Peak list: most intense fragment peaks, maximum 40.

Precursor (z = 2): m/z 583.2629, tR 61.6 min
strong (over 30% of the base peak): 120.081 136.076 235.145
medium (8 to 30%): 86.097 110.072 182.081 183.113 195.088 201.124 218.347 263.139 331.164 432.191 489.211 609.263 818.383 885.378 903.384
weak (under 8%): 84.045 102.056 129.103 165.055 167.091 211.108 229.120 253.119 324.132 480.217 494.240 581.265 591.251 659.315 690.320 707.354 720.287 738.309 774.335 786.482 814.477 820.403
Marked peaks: 432.191 -> y3+, 489.211 -> y4+, 659.315 -> y6+, 774.335 -> y7+, 903.384 -> y8+, 263.139 -> b2+, 885.378 -> y8-H2O+, 235.145 -> a2+, 167.091 -> int. GH-CO, 195.088 -> int. GH, 201.124 -> int. VE-CO, 211.108 -> int. VE-H2O, 229.120 -> int. VE, 324.132 -> int. GHE, 84.045 -> Imm-E-H2O, 86.097 -> Imm-L/I, 102.056 -> Imm-E, 110.072 -> Imm-H, 120.081 -> Imm-F, 136.076 -> Imm-Y
Match: YVEDGIGHEF (prob. 0.99)
Mods: none
Formula: C53H72N12O18
Bond coverage: 5 of 9
From protein: Germinal-center associated nuclear protein (MCM3AP, O60318)
Residues: 1575-1584
Protein's organism: Homo sapiens
Observed mass: 1164.511 Da
Order taken from the database: Y1-V2, G5-I6, H8-F10

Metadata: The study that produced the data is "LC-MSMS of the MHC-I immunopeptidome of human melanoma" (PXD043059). Organism: Homo sapiens. Experimental condition: extract: MHC class I immunoprecipitated peptides. Enzyme: none (no digestion step). Instrument = orbitrap.